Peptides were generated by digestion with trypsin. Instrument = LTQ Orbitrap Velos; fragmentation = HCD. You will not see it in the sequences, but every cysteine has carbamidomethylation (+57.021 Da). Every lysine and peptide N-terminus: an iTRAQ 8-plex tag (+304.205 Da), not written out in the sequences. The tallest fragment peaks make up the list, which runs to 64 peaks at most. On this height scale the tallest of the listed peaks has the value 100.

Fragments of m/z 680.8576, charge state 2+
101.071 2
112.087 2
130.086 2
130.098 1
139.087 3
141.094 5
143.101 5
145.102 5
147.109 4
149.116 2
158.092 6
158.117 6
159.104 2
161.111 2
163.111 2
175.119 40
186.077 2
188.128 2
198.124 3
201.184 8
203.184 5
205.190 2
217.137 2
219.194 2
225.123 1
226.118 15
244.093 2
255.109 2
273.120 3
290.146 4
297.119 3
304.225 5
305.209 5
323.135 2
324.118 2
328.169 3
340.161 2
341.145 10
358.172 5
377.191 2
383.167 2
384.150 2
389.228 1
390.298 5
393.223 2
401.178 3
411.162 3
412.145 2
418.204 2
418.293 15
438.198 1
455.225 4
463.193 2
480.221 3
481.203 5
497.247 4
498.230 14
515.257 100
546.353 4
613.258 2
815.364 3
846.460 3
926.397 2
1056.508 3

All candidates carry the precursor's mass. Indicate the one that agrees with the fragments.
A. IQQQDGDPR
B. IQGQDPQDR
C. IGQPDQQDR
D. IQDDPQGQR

B fits best. In terms of matched b and y ions, the counts are 4 for A, 8 for B, 4 for C and 4 for D.

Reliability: near certain, 99%
Ions assigned: imm Q 101.071, imm R-17 112.087, y1-17 158.092, y1 175.119, PQ-28 internal 198.124, PQ internal 226.118, QD internal 244.093, y2-17 273.120, y2 290.146, intact tag 305.209, QDP internal 341.145, a1 390.298, y3-17 401.178, y3 418.204, b1 418.293, y4-18 497.247, y4-17 498.230, y4 515.257, b2 546.353, y5-17 613.258, y7 815.364, b5 846.460, y8-17 926.397